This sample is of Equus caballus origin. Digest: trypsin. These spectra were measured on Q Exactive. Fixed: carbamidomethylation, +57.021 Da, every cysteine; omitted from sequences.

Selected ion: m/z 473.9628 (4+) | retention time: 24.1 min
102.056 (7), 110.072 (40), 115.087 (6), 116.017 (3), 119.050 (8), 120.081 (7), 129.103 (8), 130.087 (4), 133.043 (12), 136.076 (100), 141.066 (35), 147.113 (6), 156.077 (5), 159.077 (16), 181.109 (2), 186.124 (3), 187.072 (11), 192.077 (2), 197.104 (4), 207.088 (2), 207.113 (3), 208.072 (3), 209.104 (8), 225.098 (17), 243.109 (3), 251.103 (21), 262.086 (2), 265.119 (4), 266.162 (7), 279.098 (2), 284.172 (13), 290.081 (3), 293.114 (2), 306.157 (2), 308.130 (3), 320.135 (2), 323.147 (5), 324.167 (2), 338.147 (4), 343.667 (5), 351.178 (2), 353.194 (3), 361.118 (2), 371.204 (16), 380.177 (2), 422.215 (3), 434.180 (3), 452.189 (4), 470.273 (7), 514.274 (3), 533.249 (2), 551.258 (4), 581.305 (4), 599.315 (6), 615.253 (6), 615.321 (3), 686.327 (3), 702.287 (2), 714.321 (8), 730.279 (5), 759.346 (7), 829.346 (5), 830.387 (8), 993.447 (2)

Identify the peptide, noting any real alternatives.
ADYEAHNVYACEVSHK (0.99)

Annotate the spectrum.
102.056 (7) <immonium E>, 110.072 (40) <immonium H>, 115.087 (6) <?>, 116.017 (3) <?>, 119.050 (8) <?>, 120.081 (7) <?>, 129.103 (8) <y1-H2O>, 130.087 (4) <y1-NH3>, 133.043 (12) <immonium C(cam)>, 136.076 (100) <immonium Y>, 141.066 (35) <?>, 147.113 (6) <y1>, 156.077 (5) <?>, 159.077 (16) <a2>, 181.109 (2) <internal AH-CO>, 186.124 (3) <?>, 187.072 (11) <b2>, 192.077 (2) <?>, 197.104 (4) <internal SH-CO>, 207.088 (2) <internal SH-H2O>, 207.113 (3) <?>, 208.072 (3) <?>, 209.104 (8) <internal AH>, 225.098 (17) <internal SH>, 243.109 (3) <?>, 251.103 (21) <internal DY-CO>, 262.086 (2) <internal CE-CO>, 265.119 (4) <internal YE-CO>, 266.162 (7) <y2-H2O>, 279.098 (2) <internal DY>, 284.172 (13) <y2>, 290.081 (3) <internal CE>, 293.114 (2) <internal YE>, 306.157 (2) <internal VSH-H2O>, 308.130 (3) <?>, 320.135 (2) <internal EAH-H2O>, 323.147 (5) <internal AHN>, 324.167 (2) <internal VSH>, 338.147 (4) <internal EAH>, 343.667 (5) <?>, 351.178 (2) <internal HNV>, 353.194 (3) <y3-H2O>, 361.118 (2) <internal ACE>, 371.204 (16) <y3>, 380.177 (2) <y6++>, 422.215 (3) <internal AHNV>, 434.180 (3) <?>, 452.189 (4) <internal EAHN>, 470.273 (7) <y4>, 514.274 (3) <?>, 533.249 (2) <?>, 551.258 (4) <?>, 581.305 (4) <y5-H2O>, 599.315 (6) <y5>, 615.253 (6) <?>, 615.321 (3) <?>, 686.327 (3) <?>, 702.287 (2) <?>, 714.321 (8) <?>, 730.279 (5) <?>, 759.346 (7) <y6>, 829.346 (5) <?>, 830.387 (8) <y7>, 993.447 (2) <y8>